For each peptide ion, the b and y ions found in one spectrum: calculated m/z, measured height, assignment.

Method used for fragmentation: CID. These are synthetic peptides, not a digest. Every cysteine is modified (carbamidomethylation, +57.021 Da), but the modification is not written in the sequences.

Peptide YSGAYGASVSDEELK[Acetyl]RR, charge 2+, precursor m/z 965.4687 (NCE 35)
(308.124 200) [b3]
(379.161 500) [b4]
(501.326 300) [y3]
(537.781 300) [y8²⁺]
(542.225 500) [b5]
(587.315 400) [y9²⁺]
(599.246 400) [b6]
(614.410 1400) [y4]
(630.831 500) [y10²⁺]
(666.349 800) [y11²⁺]
(670.283 400) [b7]
(694.860 1100) [y12²⁺]
(743.452 1500) [y5]
(757.315 400) [b8]
(776.392 900) [y13²⁺]
(800.362 500) [b15²⁺]
(811.910 700) [y14²⁺]
(840.421 2400) [y15²⁺]
(856.384 800) [b9]
(872.495 10000) [y6]
(878.413 200) [b16²⁺]
(883.937 1000) [y16²⁺]
(943.416 600) [b10]
(987.522 300) [y7]
(1058.443 3000) [b11]
(1074.554 600) [y8]
(1173.622 200) [y9]
(1260.654 300) [y10]
(1316.528 400) [b13]
(1331.691 200) [y11]
(1388.713 200) [y12]
(1551.776 100) [y13]
(1755.818 1500) [b16]

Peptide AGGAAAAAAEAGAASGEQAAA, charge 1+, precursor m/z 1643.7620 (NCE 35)
(470.236 1177) [b7]
(541.273 1177) [b8]
(612.310 1765) [b9]
(633.284 588) [y7]
(741.353 6470) [b10]
(812.390 4119) [b11]
(832.380 2942) [y10]
(869.411 4119) [b12]
(903.417 7646) [y11]
(940.448 6470) [b13]
(1011.485 10000) [b14]
(1032.459 5884) [y12]
(1098.517 5884) [b15]
(1103.496 2942) [y13]
(1174.533 1177) [y14]
(1284.582 2942) [b17]
(1412.640 3530) [b18]
(1483.677 5884) [b19]
(1515.703 2354) [y19]
(1554.714 2354) [b20]

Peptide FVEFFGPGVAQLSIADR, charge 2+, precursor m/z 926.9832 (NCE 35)
(290.146 200) [y2]
(361.183 1200) [y3]
(376.187 800) [b3]
(474.267 700) [y4]
(523.255 1200) [b4]
(561.299 2200) [y5]
(563.814 500) [y11²⁺]
(592.325 500) [y12²⁺]
(665.859 700) [y13²⁺]
(670.324 1899) [b5]
(674.383 1600) [y6]
(727.345 2100) [b6]
(739.394 2000) [y14²⁺]
(802.442 1700) [y7]
(803.915 1600) [y15²⁺]
(824.398 100) [b7]
(873.479 7598) [y8]
(881.419 400) [b8]
(972.547 600) [y9]
(980.488 3401) [b9]
(1029.569 400) [y10]
(1051.525 900) [b10]
(1126.621 7100) [y11]
(1179.583 600) [b11]
(1183.643 10000) [y12]
(1292.667 1200) [b12]
(1330.711 2800) [y13]
(1379.699 400) [b13]
(1477.780 700) [y14]
(1492.783 700) [b14]
(1563.821 300) [b15]
(1606.822 100) [y15]
(1678.848 100) [b16]